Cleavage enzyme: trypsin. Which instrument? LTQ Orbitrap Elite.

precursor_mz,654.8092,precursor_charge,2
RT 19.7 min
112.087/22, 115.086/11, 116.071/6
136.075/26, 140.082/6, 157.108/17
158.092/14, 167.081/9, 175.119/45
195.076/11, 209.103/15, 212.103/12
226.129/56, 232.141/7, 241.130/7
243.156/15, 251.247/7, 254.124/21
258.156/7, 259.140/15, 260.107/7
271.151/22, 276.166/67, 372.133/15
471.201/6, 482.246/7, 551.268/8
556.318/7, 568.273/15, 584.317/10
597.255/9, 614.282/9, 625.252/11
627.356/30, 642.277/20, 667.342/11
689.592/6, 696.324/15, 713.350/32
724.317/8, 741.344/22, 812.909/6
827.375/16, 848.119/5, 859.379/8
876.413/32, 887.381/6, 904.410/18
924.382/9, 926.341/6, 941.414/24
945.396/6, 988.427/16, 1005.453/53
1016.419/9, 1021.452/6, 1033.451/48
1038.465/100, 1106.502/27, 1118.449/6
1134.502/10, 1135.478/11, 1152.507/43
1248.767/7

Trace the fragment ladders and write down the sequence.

The neutral mass is 1307.604 Da for the 2+ precursor at m/z 654.8092.

y series, reading in from the C-terminus, initial value water plus a proton (19.018):
y1 175.119: +156.101 = R
y2 276.166: +101.047 = T
y4 568.273: +292.107 = a gap, perhaps E + Y
y5 667.342: +99.069 = V
y6 827.375: +160.033 = C(+57.02)
y7 941.414: +114.039 = N
y8 1038.465: +97.051 = P
y9 1152.507: +114.042 = N
Delta mass, final y ion to intact peptide (MH+): 156.10 = R

Stepping through the b ions from the N-terminus, beginning from a proton (1.007):
b2 271.151: +270.144 = a gap, perhaps N + R
b4 482.246: +211.095 = a gap, perhaps N + P
b5 642.277: +160.031 = C(+57.02)
b6 741.344: +99.067 = V
b7 904.410: +163.066 = Y
b8 1033.451: +129.041 = E
b9 1134.502: +101.051 = T
The whole peptide (MH+ - H2O) lies 156.10 above the last b ion, matching R

The matching peptide is RNPNC[Carbamidomethyl]VYETR; 1307.604 Da is its calculated mass.

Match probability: 0.99
Ion assignments:
112.087 R-NH3 immonium
136.075 Y immonium
157.108 y1-H2O
158.092 y1-NH3
175.119 y1
212.103 int NP
243.156 a2
254.124 b2-NH3
258.156 y2-H2O
259.140 y2-NH3
260.107 int C[Carbamidomethyl]V
271.151 b2
276.166 y2
372.133 int PNC[Carbamidomethyl]
471.201 int PNC[Carbamidomethyl]V
482.246 b4
568.273 y4
614.282 a5
625.252 b5-NH3
642.277 b5
667.342 y5
713.350 a6
724.317 b6-NH3
741.344 b6
827.375 y6
876.413 a7
887.381 b7-NH3
904.410 b7
924.382 y7-NH3
941.414 y7
1005.453 a8
1016.419 b8-NH3
1033.451 b8
1038.465 y8
1106.502 a9
1134.502 b9
1135.478 y9-NH3
1152.507 y9